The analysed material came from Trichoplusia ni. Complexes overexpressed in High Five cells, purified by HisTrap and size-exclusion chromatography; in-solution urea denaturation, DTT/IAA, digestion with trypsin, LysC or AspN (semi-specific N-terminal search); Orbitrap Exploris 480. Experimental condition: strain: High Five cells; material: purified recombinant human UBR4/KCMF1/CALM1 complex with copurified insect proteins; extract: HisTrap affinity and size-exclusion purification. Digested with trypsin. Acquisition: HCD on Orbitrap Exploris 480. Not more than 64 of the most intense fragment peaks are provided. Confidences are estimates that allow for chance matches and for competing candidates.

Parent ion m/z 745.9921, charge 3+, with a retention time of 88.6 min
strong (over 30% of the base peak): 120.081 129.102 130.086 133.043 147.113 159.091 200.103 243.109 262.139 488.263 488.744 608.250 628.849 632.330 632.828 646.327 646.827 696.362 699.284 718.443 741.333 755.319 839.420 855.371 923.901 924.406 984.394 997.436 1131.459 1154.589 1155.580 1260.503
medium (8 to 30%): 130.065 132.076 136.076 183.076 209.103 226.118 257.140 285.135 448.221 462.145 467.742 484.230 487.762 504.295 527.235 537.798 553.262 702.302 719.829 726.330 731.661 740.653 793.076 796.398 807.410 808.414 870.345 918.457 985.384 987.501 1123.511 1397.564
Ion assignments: 120.081 is imm(F), 129.102 is y(1)-H2O, 130.086 is y(1)-NH3, 133.043 is imm(C(cam)), 147.113 is y(1), 159.091 is imm(W), 200.103 is internal AQ, 209.103 is internal HA, 243.109 is b(2), 257.140 is internal FH-CO, 262.139 is y(2), 285.135 is internal FH, 448.221 is y(3), 462.145 is internal C[+57.0215]WD, 484.230 is internal QFHA, 488.744 is b(8)++, 527.235 is b(4), 553.262 is b(9)++, 608.250 is y(4), 699.284 is y(10)++, 726.330 is b(6), 741.333 is b(12)++, 755.319 is y(5), 839.420 is b(7), 855.371 is y(13)++, 870.345 is y(6), 923.901 is y(14)++, 924.406 is y(14)++ isotope, 984.394 is y(7), 997.436 is y(15)++, 1131.459 is y(8), 1260.503 is y(9), 1397.564 is y(10)
Proposed peptide: [+43.0058]-AQFHAQIHEFNDFC[+57.0215]WDK
Posterior probability: 65%
Neutral mass: 2234.954 Da